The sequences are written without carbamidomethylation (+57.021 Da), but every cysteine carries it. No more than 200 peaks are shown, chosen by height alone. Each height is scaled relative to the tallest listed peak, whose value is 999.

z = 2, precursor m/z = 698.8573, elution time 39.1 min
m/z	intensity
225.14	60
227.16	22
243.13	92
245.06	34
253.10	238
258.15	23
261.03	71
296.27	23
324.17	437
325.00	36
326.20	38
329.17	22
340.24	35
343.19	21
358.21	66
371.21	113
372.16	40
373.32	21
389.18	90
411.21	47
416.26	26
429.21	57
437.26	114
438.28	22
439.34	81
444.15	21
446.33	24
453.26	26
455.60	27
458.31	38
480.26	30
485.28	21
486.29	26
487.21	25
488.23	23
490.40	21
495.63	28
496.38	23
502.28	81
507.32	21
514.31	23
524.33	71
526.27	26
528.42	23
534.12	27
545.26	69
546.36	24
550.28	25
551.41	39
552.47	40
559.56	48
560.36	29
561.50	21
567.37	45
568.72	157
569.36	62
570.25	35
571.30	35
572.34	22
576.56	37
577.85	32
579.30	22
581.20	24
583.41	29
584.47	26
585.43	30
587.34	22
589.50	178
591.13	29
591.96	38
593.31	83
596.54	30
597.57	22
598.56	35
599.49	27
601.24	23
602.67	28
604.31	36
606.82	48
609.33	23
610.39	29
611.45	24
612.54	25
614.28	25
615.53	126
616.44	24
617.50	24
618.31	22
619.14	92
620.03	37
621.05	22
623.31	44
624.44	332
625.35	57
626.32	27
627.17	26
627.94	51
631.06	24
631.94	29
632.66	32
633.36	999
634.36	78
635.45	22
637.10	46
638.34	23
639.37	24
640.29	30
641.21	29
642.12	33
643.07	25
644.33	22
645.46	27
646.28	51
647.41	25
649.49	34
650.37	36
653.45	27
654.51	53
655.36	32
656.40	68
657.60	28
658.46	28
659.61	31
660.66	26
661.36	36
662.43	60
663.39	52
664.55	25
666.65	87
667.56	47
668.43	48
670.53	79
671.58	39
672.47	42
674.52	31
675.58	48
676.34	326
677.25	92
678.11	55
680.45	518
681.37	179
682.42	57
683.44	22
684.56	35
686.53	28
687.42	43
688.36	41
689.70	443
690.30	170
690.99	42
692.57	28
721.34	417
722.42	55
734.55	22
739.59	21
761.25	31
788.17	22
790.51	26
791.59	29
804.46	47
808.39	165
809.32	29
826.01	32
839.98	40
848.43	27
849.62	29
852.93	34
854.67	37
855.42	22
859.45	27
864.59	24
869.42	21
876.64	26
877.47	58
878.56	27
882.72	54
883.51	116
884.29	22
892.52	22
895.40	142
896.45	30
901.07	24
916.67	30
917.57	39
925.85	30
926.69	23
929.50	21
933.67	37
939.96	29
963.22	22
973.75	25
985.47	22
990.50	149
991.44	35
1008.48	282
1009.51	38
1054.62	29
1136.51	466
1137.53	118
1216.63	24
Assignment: DVQHLQSSLQEL (0.99)
PTMs: none
Molecular formula: C59H97N17O22
Error: +0.5 ppm
Matched intensity: 39%
Bond coverage: 9 of 11
Termini: one end was not made by the enzyme
Peaks accounted for:
* 243.13 = y2-H2O+
* 343.19 = b3+
* 371.21 = y3-H2O+
* 389.18 = y3+
* 480.26 = b4+
* 502.28 = y4+
* 568.72 = b10++
* 589.50 = y5+
* 593.31 = b5+
* 624.44 = b11-H2O++
* 633.36 = b11++
* 676.34 = y6+
* 677.25 = y6+ isotope
* 689.70 = p-H2O++
* 721.34 = b6+
* 722.42 = b6+ isotope
* 808.39 = b7+
* 809.32 = b7+ isotope
* 895.40 = b8+
* 896.45 = b8+ isotope
* 990.50 = b9-H2O+
* 1008.48 = b9+
* 1009.51 = b9+ isotope
* 1136.51 = b10+
* 1137.53 = b10+ isotope

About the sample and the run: Sample details: run type: standard; material: synthetic tryptic peptide pool. Measured on Orbitrap Fusion ETD (CID). Fragment m/z values are accurate only to about 0.5. The sample consists of synthetic peptides.